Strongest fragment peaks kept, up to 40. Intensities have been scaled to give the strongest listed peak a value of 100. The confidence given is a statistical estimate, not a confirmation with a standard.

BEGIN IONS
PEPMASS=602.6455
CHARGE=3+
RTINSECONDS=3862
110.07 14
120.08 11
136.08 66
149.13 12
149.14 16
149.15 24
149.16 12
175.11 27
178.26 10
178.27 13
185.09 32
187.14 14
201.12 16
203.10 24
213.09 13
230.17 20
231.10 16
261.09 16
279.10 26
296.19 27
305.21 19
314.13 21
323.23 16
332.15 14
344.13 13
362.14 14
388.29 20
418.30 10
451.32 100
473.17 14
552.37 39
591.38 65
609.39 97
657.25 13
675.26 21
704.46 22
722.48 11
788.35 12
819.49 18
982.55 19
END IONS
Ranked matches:
* TTEMETIYDLGTK[TMTpro] 99%
Formula: C72[13C]7H129N15[15N]2O28S
Matched intensity: 76%
Bond coverage: 6 of 12
Species: Mus musculus
Order taken from the database: M4-D9
Assigned peaks: y1 = 451.32; y2 = 552.37; y3 = 609.39; y4 = 722.48; b2 = 203.10; b3 = 332.15; y3-H2O = 591.38; y3-H2O(2+) = 296.19; y4-H2O = 704.46; y5-H2O = 819.49; y6-H2O = 982.55; b2-H2O = 185.09; b3-H2O = 314.13; b6-H2O = 675.26; b7-H2O = 788.35; a2 = 175.11; internal TE-H2O = 213.09; internal TE = 231.10; internal EM = 261.09; internal YD = 279.10; internal TEM-H2O = 344.13; internal TEM = 362.14; imm Y = 136.08; whole tag = 305.21

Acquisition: The specimen is from Mus musculus. Sample details: material: heart. Enzyme: trypsin. Data were collected with HCD fragmentation on Orbitrap Fusion Lumos.